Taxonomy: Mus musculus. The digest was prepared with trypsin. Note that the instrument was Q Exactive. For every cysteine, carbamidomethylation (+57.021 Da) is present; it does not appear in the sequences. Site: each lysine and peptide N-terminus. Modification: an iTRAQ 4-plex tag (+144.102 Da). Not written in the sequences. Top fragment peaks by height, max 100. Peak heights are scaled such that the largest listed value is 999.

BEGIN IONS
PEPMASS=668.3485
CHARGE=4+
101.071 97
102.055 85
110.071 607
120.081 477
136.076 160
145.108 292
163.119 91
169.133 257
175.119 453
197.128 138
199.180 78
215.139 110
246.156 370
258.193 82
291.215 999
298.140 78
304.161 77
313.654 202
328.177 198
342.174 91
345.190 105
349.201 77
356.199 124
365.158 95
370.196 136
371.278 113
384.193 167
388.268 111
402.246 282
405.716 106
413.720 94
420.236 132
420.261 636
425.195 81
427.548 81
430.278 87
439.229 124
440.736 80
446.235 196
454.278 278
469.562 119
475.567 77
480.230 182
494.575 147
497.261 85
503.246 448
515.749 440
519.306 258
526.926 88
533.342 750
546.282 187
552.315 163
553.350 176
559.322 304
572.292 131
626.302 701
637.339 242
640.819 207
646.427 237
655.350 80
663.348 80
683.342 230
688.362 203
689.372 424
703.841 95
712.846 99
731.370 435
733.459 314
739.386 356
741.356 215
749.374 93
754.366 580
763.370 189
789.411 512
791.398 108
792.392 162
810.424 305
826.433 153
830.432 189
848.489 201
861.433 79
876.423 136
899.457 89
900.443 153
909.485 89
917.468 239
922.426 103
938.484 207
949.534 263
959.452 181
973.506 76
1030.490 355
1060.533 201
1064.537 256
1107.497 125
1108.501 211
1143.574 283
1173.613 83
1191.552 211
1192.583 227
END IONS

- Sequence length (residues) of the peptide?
  It contains 21 residues.

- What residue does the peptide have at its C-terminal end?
  Lysine (K).

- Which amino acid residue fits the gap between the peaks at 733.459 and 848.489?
  Observed difference: 115.030. Matching residue: asparagine (N) with deamidation. Residue mass: 115.027.

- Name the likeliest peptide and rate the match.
  LCQHFEALHSGTPVTN[Deamidated]SLLEK
Confidence: confident, 99%

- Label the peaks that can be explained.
  * 291.215 = y1
* 420.261 = y2
* 533.342 = y3
* 646.427 = y4
* 733.459 = y5
* 848.489 = y6
* 949.534 = y7
* 663.348 = y17^3
* 258.193 = b1
* 546.282 = b3
* 683.342 = b4
* 342.174 = b4^2
* 959.452 = b6
* 480.230 = b6^2
* 1030.490 = b7
* 515.749 = b7^2
* 1143.574 = b8
* 572.292 = b8^2
* 640.819 = b9^2
* 427.548 = b9^3
* 712.846 = b11^2
* 475.567 = b11^3
* 763.370 = b12^2
* 861.433 = b14^2
* 402.246 = y2-H2O
* 703.841 = b11-H2O^2
* 754.366 = b12-H2O^2
* 655.350 = a4
* 101.071 = immonium Q
* 102.055 = immonium E
* 110.071 = immonium H
* 120.081 = immonium F
* 145.108 = intact tag

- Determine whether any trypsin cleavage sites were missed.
  There are none.

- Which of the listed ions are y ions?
  y1, y2, y3, y4, y5, y6, y7 and y17.